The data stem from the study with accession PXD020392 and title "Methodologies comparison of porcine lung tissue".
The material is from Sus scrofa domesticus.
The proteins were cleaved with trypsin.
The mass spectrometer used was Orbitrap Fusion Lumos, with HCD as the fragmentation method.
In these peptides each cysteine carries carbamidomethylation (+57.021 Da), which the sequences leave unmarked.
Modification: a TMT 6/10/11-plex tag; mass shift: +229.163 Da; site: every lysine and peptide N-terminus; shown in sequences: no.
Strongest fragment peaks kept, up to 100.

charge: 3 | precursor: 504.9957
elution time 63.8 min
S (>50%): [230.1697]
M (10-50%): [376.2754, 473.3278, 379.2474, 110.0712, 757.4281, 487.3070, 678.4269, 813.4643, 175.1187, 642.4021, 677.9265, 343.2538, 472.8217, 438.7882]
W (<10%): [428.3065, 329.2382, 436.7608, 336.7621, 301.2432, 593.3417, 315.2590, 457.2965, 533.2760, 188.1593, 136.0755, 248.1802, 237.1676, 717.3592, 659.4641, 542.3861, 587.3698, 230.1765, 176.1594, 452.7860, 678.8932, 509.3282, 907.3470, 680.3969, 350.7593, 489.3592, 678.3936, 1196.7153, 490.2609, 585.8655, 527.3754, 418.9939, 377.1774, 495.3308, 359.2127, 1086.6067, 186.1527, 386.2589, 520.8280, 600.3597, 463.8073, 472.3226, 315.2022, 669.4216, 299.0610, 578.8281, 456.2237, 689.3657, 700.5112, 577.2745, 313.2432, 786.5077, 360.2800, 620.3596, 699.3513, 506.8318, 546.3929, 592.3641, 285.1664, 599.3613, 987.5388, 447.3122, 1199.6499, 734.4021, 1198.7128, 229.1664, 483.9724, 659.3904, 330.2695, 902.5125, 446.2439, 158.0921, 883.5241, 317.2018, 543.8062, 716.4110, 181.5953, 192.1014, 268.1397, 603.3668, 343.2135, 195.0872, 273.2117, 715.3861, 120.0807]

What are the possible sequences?
LKPENPK 99%

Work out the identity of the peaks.
cleaved tag	230.1697
y2++	237.1676
a1	315.2590
b1	343.2538
b2++	350.7593
y1	376.2754
b4++	463.8073
y2	473.3278
b5++	520.8280
y6++	585.8655
y3	587.3698
b2	700.5112
y4	716.4110
y5	813.4643

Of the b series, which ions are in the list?
b1, b2, b4 and b5.

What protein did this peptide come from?
Histamine H1 receptor (HRH1, A0A8D1Q2K3), residues 260 to 266; the same sequence is also encoded elsewhere (other genes: 1).